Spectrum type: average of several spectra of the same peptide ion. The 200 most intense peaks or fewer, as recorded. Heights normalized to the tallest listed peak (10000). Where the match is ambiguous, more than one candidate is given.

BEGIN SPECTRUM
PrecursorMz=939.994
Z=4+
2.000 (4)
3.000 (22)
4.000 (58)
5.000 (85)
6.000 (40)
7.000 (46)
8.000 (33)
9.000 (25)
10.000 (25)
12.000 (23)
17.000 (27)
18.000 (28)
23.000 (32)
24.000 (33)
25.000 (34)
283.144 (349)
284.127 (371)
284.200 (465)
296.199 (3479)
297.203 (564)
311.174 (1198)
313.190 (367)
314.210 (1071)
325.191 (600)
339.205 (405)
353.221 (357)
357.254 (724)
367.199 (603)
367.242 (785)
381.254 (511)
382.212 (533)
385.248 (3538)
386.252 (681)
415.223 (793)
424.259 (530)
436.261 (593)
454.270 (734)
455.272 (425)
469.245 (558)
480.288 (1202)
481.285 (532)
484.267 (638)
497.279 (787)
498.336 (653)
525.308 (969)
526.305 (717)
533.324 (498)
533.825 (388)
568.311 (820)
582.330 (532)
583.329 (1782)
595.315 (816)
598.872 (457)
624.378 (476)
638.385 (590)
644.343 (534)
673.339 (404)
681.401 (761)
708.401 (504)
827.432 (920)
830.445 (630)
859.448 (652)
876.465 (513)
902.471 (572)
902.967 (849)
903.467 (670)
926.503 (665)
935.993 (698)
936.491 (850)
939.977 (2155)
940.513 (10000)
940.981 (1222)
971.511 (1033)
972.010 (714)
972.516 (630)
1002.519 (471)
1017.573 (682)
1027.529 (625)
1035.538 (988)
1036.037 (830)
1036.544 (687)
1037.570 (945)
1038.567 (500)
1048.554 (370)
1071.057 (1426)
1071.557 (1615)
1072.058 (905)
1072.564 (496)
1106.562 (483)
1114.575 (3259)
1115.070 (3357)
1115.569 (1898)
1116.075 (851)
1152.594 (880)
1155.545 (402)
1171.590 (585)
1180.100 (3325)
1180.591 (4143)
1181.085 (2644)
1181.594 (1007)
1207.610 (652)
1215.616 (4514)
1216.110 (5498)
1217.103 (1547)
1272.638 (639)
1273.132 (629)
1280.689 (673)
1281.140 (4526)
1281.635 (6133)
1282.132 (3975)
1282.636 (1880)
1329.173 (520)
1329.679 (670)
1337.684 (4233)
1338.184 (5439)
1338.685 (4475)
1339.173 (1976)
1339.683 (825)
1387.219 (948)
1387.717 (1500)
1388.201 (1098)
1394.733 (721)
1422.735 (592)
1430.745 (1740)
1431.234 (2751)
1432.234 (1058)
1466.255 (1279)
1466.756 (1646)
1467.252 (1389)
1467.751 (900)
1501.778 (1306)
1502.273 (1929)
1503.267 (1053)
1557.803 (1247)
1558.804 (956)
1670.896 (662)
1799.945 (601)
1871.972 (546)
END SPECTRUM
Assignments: y3 +YGK 367.20; y4 +L 480.29; y5 +D 595.32; y6 +L 708.40; y9 +SNK 1037.57; y10 +D 1152.59; y11 +K 1280.69; y12 +N 1394.73; y13 +Y 1557.80; y14 +I 1670.90; y15 +E 1799.95; y16^2+ +A 935.99; y17^2+ +A 971.51; y18^2+ +Q 1035.54; y19^2+ +A 1071.06; y20^2+ +S 1114.58; y21^2+ +M 1180.10; y22^2+ +A 1215.62; y23^2+ +M 1281.14; y24^2+ +L 1337.68; y25^2+ +V 1387.22; y26^2+ +S 1430.75; y27^2+ +A 1466.26; y28^2+ +A 1501.78; b3 +LTV 314.21; b4 +A 385.25; b5 +I 498.34; y14-17^2+ 827.43; y21-17^2+ 1171.59; y23-17^2+ 1272.64; y24-17^2+ 1329.17; b3-18 296.20; b4-18 367.24; b7-18 638.39; a4 357.25; int VAI 284.20; int AVAA 313.19; b3-18 iso1 297.20; b4 iso1 386.25; y4 iso1 481.29; y16^2+ iso1 936.49; y17^2+ iso1 972.01; y17^2+ iso2 972.52; y18^2+ iso1 1036.04; y18^2+ iso2 1036.54; y9 iso1 1038.57; y19^2+ iso1 1071.56; y19^2+ iso2 1072.06; y19^2+ iso3 1072.56; y20^2+ iso1 1115.07; y20^2+ iso2 1115.57; y20^2+ iso3 1116.08; y21^2+ iso1 1180.59; y21^2+ iso2 1181.09; y21^2+ iso3 1181.59; y22^2+ iso1 1216.11; y23-17^2+ iso1 1273.13; y23^2+ iso1 1281.64; y23^2+ iso2 1282.13; y23^2+ iso3 1282.64; y24-17^2+ iso1 1329.68; y24^2+ iso1 1338.18; y24^2+ iso2 1338.69; y24^2+ iso3 1339.17; y25^2+ iso1 1387.72; y25^2+ iso2 1388.20; y26^2+ iso1 1431.23; y27^2+ iso1 1466.76; y27^2+ iso2 1467.25; y27^2+ iso3 1467.75; y28^2+ iso1 1502.27; y13 iso1 1558.80
Proposed peptide: LTVAISAVAASVLMAMSAQAAEIYNKDSNKLDLYGK
Est. probability: 99%
Next best: none
Modified residues: none; Theoretical neutral mass: 3755.9478 Da; Matched intensity: 72%; Bonds covered: 27 of 35; From protein: Putative outer membrane porin protein NmpC (nmpC, P21420); Organism: Escherichia coli

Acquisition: The material is from Escherichia coli. How were the ions fragmented? By HCD.